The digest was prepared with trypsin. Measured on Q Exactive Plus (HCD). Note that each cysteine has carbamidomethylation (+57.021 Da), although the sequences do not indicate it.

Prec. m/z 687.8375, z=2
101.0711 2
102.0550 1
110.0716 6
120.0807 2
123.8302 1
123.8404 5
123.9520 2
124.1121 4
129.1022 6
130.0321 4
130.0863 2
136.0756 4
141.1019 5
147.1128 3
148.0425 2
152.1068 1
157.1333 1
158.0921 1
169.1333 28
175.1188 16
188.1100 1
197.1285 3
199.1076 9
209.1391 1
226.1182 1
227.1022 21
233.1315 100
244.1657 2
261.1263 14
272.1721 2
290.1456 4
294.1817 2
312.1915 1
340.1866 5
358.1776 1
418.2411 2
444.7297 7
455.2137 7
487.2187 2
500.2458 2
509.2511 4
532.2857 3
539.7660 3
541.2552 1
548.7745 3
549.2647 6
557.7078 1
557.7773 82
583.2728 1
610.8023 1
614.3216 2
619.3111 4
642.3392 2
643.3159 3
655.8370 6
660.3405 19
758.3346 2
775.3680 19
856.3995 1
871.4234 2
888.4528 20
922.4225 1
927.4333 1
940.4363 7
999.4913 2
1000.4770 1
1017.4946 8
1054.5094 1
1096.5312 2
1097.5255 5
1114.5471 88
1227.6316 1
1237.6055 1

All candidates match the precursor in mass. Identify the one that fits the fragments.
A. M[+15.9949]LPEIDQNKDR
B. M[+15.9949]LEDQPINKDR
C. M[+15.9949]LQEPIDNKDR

Option A. Per candidate, the matched b and y ions number 17 for A, 9 for B and 9 for C.

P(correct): 99%
Fragment assignments:
ion	m/z
imm(Q)	101.0711
imm(E)	102.0550
y1-NH3	158.0921
y1	175.1188
b2-CH4SO	197.1285
int PE-CO	199.1076
int PE	227.1022
a2	233.1315
b2	261.1263
y2	290.1456
b3-CH4SO	294.1817
int LPE	340.1866
b3	358.1776
y3	418.2411
y7^2	444.7297
int PEID	455.2137
b4	487.2187
y8-H2O^2	500.2458
y8^2	509.2511
y4	532.2857
y9-H2O^2	548.7745
y9-NH3^2	549.2647
y9^2	557.7773
int PEIDQ	583.2728
y10^2	614.3216
y5-NH3	643.3159
prec-CH4SO^2	655.8370
y5	660.3405
y6-NH3	758.3346
y6	775.3680
y7-NH3	871.4234
y7	888.4528
y8-H2O	999.4913
y8-NH3	1000.4770
y8	1017.4946
y9-H2O	1096.5312
y9-NH3	1097.5255
y9	1114.5471
y10	1227.6316